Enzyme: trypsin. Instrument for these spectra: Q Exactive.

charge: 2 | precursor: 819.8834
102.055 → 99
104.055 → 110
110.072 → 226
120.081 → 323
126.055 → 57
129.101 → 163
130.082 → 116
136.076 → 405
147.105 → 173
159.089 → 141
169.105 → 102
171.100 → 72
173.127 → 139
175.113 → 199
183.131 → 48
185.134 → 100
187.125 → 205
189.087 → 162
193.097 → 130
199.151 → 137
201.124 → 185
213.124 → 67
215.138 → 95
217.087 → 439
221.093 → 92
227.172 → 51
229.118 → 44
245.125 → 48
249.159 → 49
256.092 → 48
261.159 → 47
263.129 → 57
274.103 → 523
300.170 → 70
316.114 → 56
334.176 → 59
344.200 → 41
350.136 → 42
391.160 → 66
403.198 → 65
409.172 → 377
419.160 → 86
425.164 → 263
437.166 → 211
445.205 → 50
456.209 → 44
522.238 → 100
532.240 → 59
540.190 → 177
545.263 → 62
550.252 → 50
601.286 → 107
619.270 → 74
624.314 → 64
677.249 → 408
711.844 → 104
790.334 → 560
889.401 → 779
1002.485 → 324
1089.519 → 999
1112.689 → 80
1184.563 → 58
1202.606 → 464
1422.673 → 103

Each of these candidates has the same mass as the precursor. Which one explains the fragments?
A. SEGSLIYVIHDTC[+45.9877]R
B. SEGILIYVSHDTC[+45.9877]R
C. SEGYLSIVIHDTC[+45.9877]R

Choice C (SEGYLSIVIHDTC[+45.9877]R). b and y ion matches: 9 for A, 6 for B and 14 for C.

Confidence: 99%
Peak labels: 425.164 [y3]; 540.190 [y4]; 677.249 [y5]; 790.334 [y6]; 889.401 [y7]; 445.205 [y7^2]; 1002.485 [y8]; 1089.519 [y9]; 545.263 [y9^2]; 1202.606 [y10]; 711.844 [y12^2]; 274.103 [b3]; 437.166 [b4]; 550.252 [b5]; 256.092 [b3-H2O]; 419.160 [b4-H2O]; 532.240 [b5-H2O]; 619.270 [b6-H2O]; 189.087 [a2]; 409.172 [a4]; 173.127 [LS-CO internal]; 193.097 [GY-CO internal]; 201.124 [LS internal]; 221.093 [GY internal]; 334.176 [GYL internal]; 350.136 [EGY internal]; 102.055 [imm. E]; 110.072 [imm. H]; 136.076 [imm. Y]